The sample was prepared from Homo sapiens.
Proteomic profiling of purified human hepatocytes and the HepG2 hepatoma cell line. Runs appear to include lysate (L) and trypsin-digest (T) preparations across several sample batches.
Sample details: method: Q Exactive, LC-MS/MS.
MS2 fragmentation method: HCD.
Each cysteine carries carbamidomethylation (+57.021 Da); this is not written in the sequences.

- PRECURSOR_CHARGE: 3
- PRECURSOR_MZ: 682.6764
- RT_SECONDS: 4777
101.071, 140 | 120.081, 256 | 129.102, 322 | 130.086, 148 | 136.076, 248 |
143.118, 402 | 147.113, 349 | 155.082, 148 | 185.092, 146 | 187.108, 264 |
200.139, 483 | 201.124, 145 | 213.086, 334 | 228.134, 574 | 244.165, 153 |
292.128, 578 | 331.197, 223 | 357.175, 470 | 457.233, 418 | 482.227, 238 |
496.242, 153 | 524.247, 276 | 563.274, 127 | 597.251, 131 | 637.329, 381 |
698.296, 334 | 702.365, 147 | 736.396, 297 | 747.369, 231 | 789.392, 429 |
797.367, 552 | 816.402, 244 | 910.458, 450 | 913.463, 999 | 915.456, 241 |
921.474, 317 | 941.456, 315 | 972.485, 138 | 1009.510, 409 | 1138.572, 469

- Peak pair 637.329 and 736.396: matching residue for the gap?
  Observed difference: 99.067. Matching residue: valine (V). Residue mass: 99.068.

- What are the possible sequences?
  #1 GITDHIVQGPDPNLEESPK	0.99

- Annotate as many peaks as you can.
  101.071 is immonium Q, 129.102 is y1-H2O, 130.086 is y1-NH3, 143.118 is a2, 147.113 is y1, 244.165 is y2, 331.197 is y3, 357.175 is internal NLE, 457.233 is y8++, 524.247 is b5, 563.274 is y10++, 637.329 is b6, 702.365 is y6, 736.396 is b7, 816.402 is y7, 913.463 is y8, 921.474 is b9, 941.456 is b18-H2O++

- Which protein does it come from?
  OCIA domain-containing protein 1 (OCIAD1, Q9NX40), residues 175 to 193.

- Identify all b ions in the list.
  b5, b6, b7 and b9.

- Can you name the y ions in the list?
  y1, y2, y3, y6, y7, y8 and y10.